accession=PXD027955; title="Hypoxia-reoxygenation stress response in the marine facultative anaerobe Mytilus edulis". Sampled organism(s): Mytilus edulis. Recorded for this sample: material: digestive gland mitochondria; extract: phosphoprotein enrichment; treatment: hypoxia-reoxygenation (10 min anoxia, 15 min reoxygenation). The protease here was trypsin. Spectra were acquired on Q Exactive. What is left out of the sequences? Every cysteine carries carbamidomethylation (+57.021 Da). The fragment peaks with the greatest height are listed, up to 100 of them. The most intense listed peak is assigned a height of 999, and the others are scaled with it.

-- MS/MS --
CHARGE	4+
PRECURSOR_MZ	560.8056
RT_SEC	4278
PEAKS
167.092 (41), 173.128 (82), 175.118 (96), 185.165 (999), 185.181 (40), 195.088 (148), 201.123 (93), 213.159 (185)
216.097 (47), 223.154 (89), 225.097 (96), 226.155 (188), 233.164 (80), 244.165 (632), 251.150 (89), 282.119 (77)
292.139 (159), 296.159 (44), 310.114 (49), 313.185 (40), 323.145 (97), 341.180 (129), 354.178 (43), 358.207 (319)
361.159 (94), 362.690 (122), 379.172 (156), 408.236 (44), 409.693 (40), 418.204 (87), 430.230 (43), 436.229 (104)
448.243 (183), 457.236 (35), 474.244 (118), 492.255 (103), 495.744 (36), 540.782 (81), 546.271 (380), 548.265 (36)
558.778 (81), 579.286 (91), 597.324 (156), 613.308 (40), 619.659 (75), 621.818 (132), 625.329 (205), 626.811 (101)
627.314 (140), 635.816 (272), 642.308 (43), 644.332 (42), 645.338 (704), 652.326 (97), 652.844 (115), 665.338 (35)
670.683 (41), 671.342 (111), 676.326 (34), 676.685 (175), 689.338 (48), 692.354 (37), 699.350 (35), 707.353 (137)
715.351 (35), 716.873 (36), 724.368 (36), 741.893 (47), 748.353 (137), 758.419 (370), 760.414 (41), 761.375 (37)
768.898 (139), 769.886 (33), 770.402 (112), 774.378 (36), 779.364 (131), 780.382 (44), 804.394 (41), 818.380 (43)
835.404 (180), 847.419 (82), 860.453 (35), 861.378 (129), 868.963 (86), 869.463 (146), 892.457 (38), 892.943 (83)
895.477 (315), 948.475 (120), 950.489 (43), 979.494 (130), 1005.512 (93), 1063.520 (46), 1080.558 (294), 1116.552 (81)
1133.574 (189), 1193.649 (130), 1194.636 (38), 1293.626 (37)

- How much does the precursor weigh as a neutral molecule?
  In daltons, 2239.193, from (m/z − 1.00728) × 4.

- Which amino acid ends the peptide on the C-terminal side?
  Lysine (K)

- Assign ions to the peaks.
  244.165 y2 +PK, 358.207 y3 +N, 546.271 y5 +GM, 645.338 y6 +V, 758.419 y7 +I, 895.477 y8 +H, 448.243 y8++, 1080.558 y10 +GQ, 540.782 y10++, 1193.649 y11 +L, 597.324 y11++, 768.898 y14++ +SQQ, 868.963 y16++ +SL, 625.329 y17+++ +H, 644.332 y18+++ +G, 676.685 y19+++ +P, 213.159 b2 +VI, 741.893 b14++, 226.155 y2-H2O, 341.180 y3-NH3, 1063.520 y10-NH3, 652.844 y12-NH3++, 716.873 y13-NH3++, 860.453 y16-NH3++, 1005.512 y19-H2O++, 185.165 a2, 167.092 internal GH-CO, 173.128 internal SL-CO, 195.088 internal GH, 201.123 internal SL, 216.097 internal SQ, 223.154 internal HI-CO, 225.097 internal HS, 251.150 internal HI, 282.119 internal GHS, 292.139 internal PGH, 323.145 internal GQH, 379.172 internal PGHS, 436.229 internal LGQH, 457.236 internal LSQQ, 492.255 internal PGHSL, 579.286 internal PGHSLS, 869.463 y16++ 13C

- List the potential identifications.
  VIPGHSLSQQLGQHIVGMNPK
Confidence in the match: 99%

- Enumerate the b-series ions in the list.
  b2 and b14.

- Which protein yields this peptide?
  Elongation factor Ts, mitochondrial (MEDL_53439, A0A8S3U5U0), residues 836 to 856; the same sequence is also encoded elsewhere (other genes: 1).

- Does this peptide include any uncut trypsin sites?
  No missed sites.

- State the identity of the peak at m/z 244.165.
  For m/z 244.165, the assignment is y2: the last 2 residues (PK), charge 1+.